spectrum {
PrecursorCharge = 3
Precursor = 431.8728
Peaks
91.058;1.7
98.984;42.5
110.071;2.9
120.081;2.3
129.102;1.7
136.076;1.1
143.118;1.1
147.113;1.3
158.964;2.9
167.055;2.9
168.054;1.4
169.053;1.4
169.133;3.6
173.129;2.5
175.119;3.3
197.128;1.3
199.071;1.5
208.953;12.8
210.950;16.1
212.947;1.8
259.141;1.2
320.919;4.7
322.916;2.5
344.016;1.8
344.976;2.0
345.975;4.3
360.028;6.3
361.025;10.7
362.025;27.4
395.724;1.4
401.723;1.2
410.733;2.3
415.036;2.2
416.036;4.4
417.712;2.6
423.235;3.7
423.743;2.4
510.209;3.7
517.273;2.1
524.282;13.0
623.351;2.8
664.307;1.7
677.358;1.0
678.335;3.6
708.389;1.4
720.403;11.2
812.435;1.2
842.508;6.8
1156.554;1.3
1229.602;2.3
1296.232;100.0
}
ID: M(+15.99)AW(+31.99)HPVTFTR (prob. 40%)
Measured neutral mass: 1292.597 Da
Marked peaks: 175.119 y1; 423.235 y3; 524.282 y4; 623.351 y5; 720.403 y6; 259.141 y2-NH3; 510.209 b4-CH4SO; 110.071 imm H; 120.081 imm F

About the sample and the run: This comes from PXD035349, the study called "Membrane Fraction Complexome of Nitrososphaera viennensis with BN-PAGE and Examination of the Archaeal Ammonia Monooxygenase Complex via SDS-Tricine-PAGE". Material from Nitrososphaera viennensis EN76 was analysed. Conditions of this sample: strain: EN76; material: membrane fraction; medium: freshwater medium with ammonium chloride and pyruvate; setting: continuous bioreactor culture; extract: n-dodecyl-beta-D-maltoside solubilised membrane proteins, gel bands. The sample was digested using trypsin. Run on Q Exactive HF. Fragment m/z values are singly charged equivalents where a charge could be assigned, and as recorded otherwise.